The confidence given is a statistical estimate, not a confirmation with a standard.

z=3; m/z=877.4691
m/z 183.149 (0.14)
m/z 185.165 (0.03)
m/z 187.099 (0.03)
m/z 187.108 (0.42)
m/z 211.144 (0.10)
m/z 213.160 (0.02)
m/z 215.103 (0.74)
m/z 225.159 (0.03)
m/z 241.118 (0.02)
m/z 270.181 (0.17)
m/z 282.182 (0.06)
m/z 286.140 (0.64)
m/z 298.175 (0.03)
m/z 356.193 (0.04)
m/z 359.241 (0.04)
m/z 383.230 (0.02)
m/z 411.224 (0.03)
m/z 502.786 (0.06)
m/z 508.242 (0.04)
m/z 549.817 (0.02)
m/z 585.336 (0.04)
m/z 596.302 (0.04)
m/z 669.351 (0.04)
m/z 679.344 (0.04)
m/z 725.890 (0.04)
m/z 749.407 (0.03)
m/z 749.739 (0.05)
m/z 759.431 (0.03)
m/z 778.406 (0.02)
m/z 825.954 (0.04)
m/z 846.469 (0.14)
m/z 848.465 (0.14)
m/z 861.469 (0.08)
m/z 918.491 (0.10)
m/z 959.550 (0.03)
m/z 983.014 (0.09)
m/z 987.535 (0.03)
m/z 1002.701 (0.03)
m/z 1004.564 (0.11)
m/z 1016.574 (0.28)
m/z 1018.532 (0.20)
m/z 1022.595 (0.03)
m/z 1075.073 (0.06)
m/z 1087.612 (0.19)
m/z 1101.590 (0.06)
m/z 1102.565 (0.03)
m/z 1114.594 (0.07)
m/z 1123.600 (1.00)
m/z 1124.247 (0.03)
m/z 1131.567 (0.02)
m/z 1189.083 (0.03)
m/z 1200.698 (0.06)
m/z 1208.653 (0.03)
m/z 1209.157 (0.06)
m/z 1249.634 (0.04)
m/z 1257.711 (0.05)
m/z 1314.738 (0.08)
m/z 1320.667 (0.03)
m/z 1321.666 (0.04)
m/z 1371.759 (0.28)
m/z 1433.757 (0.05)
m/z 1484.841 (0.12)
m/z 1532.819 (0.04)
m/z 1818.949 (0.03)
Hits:
  DVAVPLAENATVLAFDRPAFGLTSR (prob. 99%)
Modified residues: none; Mass error: -0.4 ppm; Share of listed intensity explained: 72%; Protein match: Hydrolase, alpha/beta hydrolase fold family (CT0947, Q8KDU7); Protein positions: 54-78; Protein's organism: Chlorobaculum tepidum; Precursor neutral mass: 2629.385 Da
Explained peaks:
m/z 183.149 (0.14) <internal-PL-CO>
m/z 185.165 (0.03) <internal-VL-CO>
m/z 187.099 (0.03) <?>
m/z 187.108 (0.42) <a2+>
m/z 211.144 (0.10) <internal-PL>
m/z 213.160 (0.02) <internal-VL>
m/z 215.103 (0.74) <b2+>
m/z 225.159 (0.03) <?>
m/z 241.118 (0.02) <?>
m/z 270.181 (0.17) <internal-VAV>
m/z 282.182 (0.06) <internal-PLA>
m/z 286.140 (0.64) <b3+>
m/z 298.175 (0.03) <?>
m/z 356.193 (0.04) <?>
m/z 359.241 (0.04) <?>
m/z 383.230 (0.02) <?>
m/z 411.224 (0.03) <internal-PLAE>
m/z 502.786 (0.06) <y9++>
m/z 508.242 (0.04) <?>
m/z 549.817 (0.02) <?>
m/z 585.336 (0.04) <?>
m/z 596.302 (0.04) <internal-PLAENA>
m/z 669.351 (0.04) <y12++>
m/z 679.344 (0.04) <?>
m/z 725.890 (0.04) <y13++>
m/z 749.407 (0.03) <?>
m/z 749.739 (0.05) <?>
m/z 759.431 (0.03) <?>
m/z 778.406 (0.02) <?>
m/z 825.954 (0.04) <y15++>
m/z 846.469 (0.14) <?>
m/z 848.465 (0.14) <y8+>
m/z 861.469 (0.08) <y16++>
m/z 918.491 (0.10) <y17++>
m/z 959.550 (0.03) <?>
m/z 983.014 (0.09) <y18++>
m/z 987.535 (0.03) <y9-NH3+>
m/z 1002.701 (0.03) <?>
m/z 1004.564 (0.11) <y9+>
m/z 1016.574 (0.28) <?>
m/z 1018.532 (0.20) <y19++>
m/z 1022.595 (0.03) <?>
m/z 1075.073 (0.06) <y20++>
m/z 1087.612 (0.19) <?>
m/z 1101.590 (0.06) <y10-H2O+>
m/z 1102.565 (0.03) <y10-NH3+>
m/z 1114.594 (0.07) <y21-H2O++>
m/z 1123.600 (1.00) <y21++>
m/z 1124.247 (0.03) <?>
m/z 1131.567 (0.02) <?>
m/z 1189.083 (0.03) <?>
m/z 1200.698 (0.06) <?>
m/z 1208.653 (0.03) <y23++>
m/z 1209.157 (0.06) <y23++ isotope>
m/z 1249.634 (0.04) <y11-NH3+>
m/z 1257.711 (0.05) <?>
m/z 1314.738 (0.08) <?>
m/z 1320.667 (0.03) <y12-NH3+>
m/z 1321.666 (0.04) <y12-NH3+ isotope>
m/z 1371.759 (0.28) <?>
m/z 1433.757 (0.05) <y13-NH3+>
m/z 1484.841 (0.12) <?>
m/z 1532.819 (0.04) <y14-NH3+>
m/z 1818.949 (0.03) <y17-NH3+>

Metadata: Sample species: Chlorobaculum tepidum TLS. Experimental condition: material: whole cell lysate; time: 40 hours post incubation. Protease: trypsin. The spectra were recorded with HCD fragmentation.